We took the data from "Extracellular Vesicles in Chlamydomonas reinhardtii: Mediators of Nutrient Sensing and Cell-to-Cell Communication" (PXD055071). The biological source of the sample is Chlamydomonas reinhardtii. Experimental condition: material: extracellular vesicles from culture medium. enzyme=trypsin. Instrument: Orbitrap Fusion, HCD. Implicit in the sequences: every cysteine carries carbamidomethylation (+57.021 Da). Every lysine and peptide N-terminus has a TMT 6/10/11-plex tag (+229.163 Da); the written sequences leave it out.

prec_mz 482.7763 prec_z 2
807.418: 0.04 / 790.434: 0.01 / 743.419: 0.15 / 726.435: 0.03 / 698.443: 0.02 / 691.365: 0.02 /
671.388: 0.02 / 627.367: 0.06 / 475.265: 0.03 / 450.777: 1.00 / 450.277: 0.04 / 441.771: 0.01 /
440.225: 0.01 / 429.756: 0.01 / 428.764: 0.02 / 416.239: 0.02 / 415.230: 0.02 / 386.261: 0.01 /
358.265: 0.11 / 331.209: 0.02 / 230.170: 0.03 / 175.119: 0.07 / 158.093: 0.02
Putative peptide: GVM(ox)TGVR (confidence 99%)
Formula: C37[13C]4H74N11[15N]O12S; Calculated mass: 963.5374 Da; Error: +0.6 ppm; Matched intensity: 78%; Cleavages seen: 4 of 6; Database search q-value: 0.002; Protein's organism: Chlamydomonas reinhardtii; Measured neutral mass: 963.538 Da; Stretches of unproven order: G1-V2, M3-T4
Fragment matches:
- p-CH4SO 2+, 450.777
- a2, 358.265
- y1, 175.119
- b5-CH4SO, 627.367
- b6-CH4SO, 726.435
- intact tag, 230.170
- b5, 691.365
- y3, 331.209
- y4-NH3, 415.230
- y1-NH3, 158.093
- b2, 386.261
- b6, 790.434